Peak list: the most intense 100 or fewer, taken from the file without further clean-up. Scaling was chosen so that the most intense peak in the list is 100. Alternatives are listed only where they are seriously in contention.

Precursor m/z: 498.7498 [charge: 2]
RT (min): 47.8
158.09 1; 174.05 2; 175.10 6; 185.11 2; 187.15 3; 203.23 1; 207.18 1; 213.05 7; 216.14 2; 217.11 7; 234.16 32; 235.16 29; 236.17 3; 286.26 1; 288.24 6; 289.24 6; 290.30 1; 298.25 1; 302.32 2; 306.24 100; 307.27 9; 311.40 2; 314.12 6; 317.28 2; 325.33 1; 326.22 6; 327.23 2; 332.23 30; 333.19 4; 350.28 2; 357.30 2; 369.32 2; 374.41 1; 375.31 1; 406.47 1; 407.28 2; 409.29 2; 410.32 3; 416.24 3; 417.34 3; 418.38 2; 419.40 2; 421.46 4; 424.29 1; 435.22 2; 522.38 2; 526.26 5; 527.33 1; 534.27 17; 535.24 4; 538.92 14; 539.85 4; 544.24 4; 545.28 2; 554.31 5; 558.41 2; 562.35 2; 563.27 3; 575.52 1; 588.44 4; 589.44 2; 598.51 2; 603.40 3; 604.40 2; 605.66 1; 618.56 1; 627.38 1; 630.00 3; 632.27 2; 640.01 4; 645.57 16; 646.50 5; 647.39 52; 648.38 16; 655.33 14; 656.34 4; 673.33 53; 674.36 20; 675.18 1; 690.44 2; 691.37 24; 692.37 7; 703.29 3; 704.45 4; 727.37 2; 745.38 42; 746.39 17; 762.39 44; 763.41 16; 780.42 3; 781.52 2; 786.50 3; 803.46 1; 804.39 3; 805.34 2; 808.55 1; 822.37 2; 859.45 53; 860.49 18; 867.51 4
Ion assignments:
175.10  y1
306.24  y2
534.27  y4
647.39  y5
762.39  y6
859.45  y7
235.16  b2
562.35  b5
691.37  b6
288.24  y2-H2O
289.24  y2-NH3
745.38  y6-NH3
217.11  b2-H2O
332.23  b3-H2O
544.24  b5-H2O
673.33  b6-H2O
804.39  b7-H2O
535.24  y4 M+1
648.38  y5 M+1
674.36  b6-H2O M+1
692.37  b6 M+1
746.39  y6-NH3 M+1
763.41  y6 M+1
805.34  b7-H2O M+1
860.49  y7 M+1
Shortlist: {"HPDIVEMR": "confident"}
Modifications: none | Formula: C42H69N13O13S | Calculated mass: 995.4859 Da | Precursor mass error: -0.8 ppm | Backbone bonds with an ion: 7 of 7 | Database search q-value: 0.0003 | Protein: Succinate--CoA ligase [ADP-forming] subunit beta (sucC, Q6MGW1) | Measured neutral mass: 995.485 Da | Residues the ladder does not order: none

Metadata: The sample: organism: Bdellovibrio bacteriovorus; material: cells; extract: sucrose gradient top fraction (soluble cytosolic proteins); method: LTQ Orbitrap Velos, CID, 120 min stepped gradient. enzyme=trypsin. These are CID spectra. Fragment tolerance: 0.5 m/z.